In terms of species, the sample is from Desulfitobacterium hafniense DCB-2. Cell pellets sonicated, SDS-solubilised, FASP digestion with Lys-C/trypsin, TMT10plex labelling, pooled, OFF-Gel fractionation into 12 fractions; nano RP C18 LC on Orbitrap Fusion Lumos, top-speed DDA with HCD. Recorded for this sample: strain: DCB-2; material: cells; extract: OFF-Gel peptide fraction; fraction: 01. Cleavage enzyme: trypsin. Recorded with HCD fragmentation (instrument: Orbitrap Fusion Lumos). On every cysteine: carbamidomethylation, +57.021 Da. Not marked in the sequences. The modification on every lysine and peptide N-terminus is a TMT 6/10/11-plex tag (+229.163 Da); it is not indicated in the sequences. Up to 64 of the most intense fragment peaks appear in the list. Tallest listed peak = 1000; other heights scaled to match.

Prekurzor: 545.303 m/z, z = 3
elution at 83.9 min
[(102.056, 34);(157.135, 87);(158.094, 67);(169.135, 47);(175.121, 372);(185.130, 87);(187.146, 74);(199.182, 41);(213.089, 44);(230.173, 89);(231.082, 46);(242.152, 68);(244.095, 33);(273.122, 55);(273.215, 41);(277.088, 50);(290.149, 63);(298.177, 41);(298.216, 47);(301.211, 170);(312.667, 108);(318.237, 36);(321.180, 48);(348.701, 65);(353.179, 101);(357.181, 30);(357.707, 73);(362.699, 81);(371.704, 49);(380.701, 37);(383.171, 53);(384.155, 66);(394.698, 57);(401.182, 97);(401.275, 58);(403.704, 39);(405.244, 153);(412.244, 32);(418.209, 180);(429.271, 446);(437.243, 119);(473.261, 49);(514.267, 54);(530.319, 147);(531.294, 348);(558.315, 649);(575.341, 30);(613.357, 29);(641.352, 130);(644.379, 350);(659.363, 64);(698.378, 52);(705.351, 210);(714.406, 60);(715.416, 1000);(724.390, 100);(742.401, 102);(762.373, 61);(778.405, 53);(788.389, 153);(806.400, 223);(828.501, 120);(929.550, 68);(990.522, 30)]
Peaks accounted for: {"102.056": "immonium E", "157.135": "int. IA-CO", "158.094": "y1-NH3", "175.121": "y1", "185.130": "int. IA", "230.173": "intact tag", "242.152": "int. LQ", "244.095": "int. QD", "273.122": "y2-NH3", "273.215": "a1", "277.088": "int. EM(+15.99)", "290.149": "y2", "298.216": "int. IAL", "301.211": "b1", "357.181": "int. LQD", "401.182": "y3-NH3", "401.275": "a2", "412.244": "b2-NH3", "418.209": "y3", "429.271": "b2", "514.267": "y4-NH3", "530.319": "a3", "531.294": "y4", "558.315": "b3", "641.352": "b4-CH4SO", "644.379": "y5", "705.351": "b4", "715.416": "y6", "742.401": "b5-CH4SO", "778.405": "a5", "788.389": "b5-H2O", "806.400": "b5", "828.501": "y7", "929.550": "y8", "990.522": "b7"}
Leading candidate: AQEM(+15.99)TIALLQDR (secure)
Calculated monoisotopic mass: 1632.8708 Da; Share of listed intensity explained: 76%; Bonds covered: 11 of 11; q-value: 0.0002; Species: Desulfitobacterium hafniense; Stretches of unproven order: none